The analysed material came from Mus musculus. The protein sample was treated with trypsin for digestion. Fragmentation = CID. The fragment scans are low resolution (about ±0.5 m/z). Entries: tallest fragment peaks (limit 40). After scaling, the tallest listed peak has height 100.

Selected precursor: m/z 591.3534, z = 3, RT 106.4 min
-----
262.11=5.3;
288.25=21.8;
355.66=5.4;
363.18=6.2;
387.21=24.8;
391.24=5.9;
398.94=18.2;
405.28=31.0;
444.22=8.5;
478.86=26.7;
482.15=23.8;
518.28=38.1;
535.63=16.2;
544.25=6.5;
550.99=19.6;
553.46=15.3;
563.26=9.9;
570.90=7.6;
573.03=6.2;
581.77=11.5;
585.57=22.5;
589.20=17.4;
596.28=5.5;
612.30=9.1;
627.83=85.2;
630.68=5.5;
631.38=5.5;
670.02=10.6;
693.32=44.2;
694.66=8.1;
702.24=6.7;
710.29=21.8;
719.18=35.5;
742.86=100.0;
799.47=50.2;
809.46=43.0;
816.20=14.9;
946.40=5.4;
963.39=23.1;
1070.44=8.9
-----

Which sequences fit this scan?
[+229.1629]-LGPVGGVFNLAMVLR
Estimated confidence: 99%

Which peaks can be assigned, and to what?
742.86,b13++
627.83,b11++
799.47,b14++
693.32,b12++
809.46,b7
518.28,y4
405.28,b7++
478.86,b8++
387.21,y3
482.15,y8++
963.39,y8
585.57,parent-H2O+++
710.29,b6
288.25,y2
589.20,y5
535.63,b9++
816.20,y7
1070.44,b9
702.24,y6
596.28,b4
355.66,b6++
946.40,y8-NH3

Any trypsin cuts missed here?
It has none.

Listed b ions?
b4, b6, b7, b8, b9, b11, b12, b13 and b14.

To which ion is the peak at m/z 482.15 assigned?
The signal at m/z 482.15 corresponds to y8++, namely the last 8 residues (FNLAMVLR), charge 2+.